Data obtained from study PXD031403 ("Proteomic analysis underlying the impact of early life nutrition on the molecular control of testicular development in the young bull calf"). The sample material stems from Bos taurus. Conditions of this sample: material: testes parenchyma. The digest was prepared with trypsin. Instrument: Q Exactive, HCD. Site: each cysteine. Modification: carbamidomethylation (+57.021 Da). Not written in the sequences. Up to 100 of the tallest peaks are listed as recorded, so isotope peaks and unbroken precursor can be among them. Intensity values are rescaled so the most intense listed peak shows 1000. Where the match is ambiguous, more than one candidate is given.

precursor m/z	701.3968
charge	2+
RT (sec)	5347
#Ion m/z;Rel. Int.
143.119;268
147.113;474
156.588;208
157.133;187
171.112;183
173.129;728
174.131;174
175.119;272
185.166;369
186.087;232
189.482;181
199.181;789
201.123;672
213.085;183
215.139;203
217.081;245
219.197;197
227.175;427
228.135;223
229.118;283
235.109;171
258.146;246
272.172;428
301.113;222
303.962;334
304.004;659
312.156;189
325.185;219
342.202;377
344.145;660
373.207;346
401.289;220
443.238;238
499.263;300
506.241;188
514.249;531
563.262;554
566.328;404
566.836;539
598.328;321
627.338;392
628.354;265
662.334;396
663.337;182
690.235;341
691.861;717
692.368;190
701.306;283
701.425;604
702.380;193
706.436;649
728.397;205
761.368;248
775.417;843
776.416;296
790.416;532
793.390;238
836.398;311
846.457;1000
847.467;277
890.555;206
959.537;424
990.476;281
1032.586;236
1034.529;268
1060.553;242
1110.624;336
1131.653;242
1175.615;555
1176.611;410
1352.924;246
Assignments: 147.113: y1, 199.181: a2, 227.175: b2, 342.202: b3, 373.207: internal TIAS, 775.417: y7, 776.416: y7 13C, 846.457: y8, 847.467: y8 13C, 959.537: y9, 1175.615: y11, 1176.611: y11 13C
Sequence: LIDTIASEIGELK [0.99]
PTMs: none
Molecular formula: C62H108N14O22
Explained intensity: 25%
Bond coverage: 6 of 12
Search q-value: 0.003
Observed mass: 1400.779 Da
Order not shown by the fragments: S7-L12